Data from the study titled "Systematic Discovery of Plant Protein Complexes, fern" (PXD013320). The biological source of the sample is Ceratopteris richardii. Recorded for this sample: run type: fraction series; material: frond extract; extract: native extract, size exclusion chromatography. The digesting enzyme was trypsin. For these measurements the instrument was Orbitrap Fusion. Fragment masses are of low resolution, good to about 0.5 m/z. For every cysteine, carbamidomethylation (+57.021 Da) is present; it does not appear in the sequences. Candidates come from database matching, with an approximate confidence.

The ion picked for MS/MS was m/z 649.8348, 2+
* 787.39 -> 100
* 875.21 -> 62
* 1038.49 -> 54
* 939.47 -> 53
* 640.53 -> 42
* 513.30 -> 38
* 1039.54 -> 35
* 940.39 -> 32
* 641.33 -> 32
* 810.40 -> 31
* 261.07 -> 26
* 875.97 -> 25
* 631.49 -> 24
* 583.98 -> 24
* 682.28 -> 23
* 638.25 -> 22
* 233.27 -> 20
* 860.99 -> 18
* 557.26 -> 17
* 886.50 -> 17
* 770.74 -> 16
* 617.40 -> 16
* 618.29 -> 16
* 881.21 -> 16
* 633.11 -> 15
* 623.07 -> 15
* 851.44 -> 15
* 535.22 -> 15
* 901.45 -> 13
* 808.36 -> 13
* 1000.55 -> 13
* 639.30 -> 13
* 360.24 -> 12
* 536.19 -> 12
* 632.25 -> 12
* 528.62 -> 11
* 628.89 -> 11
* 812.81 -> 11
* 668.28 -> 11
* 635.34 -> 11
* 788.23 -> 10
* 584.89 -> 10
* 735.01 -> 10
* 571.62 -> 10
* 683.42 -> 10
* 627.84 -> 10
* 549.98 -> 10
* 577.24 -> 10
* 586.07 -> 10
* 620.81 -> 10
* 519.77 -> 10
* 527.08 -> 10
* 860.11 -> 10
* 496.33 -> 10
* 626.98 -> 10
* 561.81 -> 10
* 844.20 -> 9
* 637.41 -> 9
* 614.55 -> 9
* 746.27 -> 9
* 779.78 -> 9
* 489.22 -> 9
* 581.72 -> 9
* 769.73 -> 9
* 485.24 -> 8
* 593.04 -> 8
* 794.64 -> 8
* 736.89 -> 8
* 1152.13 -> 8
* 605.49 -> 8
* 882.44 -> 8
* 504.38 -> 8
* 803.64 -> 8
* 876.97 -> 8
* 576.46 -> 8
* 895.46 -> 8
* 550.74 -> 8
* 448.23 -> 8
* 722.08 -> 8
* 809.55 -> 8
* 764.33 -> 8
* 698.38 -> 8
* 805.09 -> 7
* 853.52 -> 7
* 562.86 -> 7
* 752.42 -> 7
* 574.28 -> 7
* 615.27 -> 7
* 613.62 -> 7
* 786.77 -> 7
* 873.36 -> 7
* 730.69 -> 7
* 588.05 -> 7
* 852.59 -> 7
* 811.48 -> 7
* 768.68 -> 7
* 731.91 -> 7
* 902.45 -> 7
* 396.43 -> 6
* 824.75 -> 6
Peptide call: FLVEQFSEATK [0.99]
Mods: none | Formula: C60H91N13O19 | Error: -0.3 ppm | Explained intensity: 29% | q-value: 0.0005
Interpreted peaks: b2 261.07 | b3 360.24 | y4 448.23 | b4 489.22 | y9^2+ 519.77 | y5 535.22 | y10^2+ 576.46 | b5 617.40 | parent-18^2+ 640.53 | y6 682.28 | y6 13C 683.42 | b6 764.33 | y7 810.40 | y7 13C 811.48 | b7 851.44 | b7 13C 852.59 | y8 939.47 | y8 13C 940.39 | y9 1038.49 | y9 13C 1039.54